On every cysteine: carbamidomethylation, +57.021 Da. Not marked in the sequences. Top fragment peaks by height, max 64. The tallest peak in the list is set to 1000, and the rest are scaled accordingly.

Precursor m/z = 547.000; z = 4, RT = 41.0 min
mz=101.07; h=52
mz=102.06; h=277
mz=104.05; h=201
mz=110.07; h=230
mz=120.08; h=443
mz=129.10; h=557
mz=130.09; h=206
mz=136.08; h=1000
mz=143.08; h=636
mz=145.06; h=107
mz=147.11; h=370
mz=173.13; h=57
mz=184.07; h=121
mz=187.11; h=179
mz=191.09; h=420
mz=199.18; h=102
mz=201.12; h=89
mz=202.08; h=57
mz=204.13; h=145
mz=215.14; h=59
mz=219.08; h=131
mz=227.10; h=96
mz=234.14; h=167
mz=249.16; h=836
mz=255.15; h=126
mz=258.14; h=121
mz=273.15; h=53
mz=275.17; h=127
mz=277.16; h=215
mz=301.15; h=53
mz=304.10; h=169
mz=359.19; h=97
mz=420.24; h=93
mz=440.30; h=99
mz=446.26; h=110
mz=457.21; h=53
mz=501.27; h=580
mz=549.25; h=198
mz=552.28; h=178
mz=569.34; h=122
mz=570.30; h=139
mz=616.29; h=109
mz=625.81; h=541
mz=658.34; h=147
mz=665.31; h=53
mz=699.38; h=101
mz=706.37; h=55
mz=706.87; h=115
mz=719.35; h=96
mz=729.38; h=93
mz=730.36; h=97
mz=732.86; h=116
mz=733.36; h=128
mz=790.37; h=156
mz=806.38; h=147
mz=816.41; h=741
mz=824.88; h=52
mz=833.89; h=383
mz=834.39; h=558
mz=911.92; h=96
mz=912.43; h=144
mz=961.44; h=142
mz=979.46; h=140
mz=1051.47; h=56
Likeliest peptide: SMGSGVSDDVFSSSRHESVSK
Reliability: 99%
Competing matches: none close
Monoisotopic mass: 2183.9753 Da
Matched intensity: 42%
Bond coverage: 10 of 20
Protein's organism: Homo sapiens
Precursor neutral mass: 2183.971 Da
Fragment assignments: imm. E (102.06), imm. M (104.05), imm. H (110.07), imm. F (120.08), y(1)-H2O (129.10), y(1)-NH3 (130.09), y(1) (147.11), internal-GSG-H2O (184.07), a(2) (191.09), internal-GSG (202.08), b(2) (219.08), y(2) (234.14), y(4) (420.24), y(10)++ (552.28), y(11)++ (625.81), y(13)++ (732.86), y(13)++ isotope (733.36), y(14)++ (790.37), y(15)-H2O++ (824.88), y(15)++ (833.89), y(15)++ isotope (834.39), y(17)++ (911.92), y(17)++ isotope (912.43)

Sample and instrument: Sample organism: Homo sapiens. Sample details: method: Q Exactive, LC-MS/MS. Fragment ions were generated by HCD.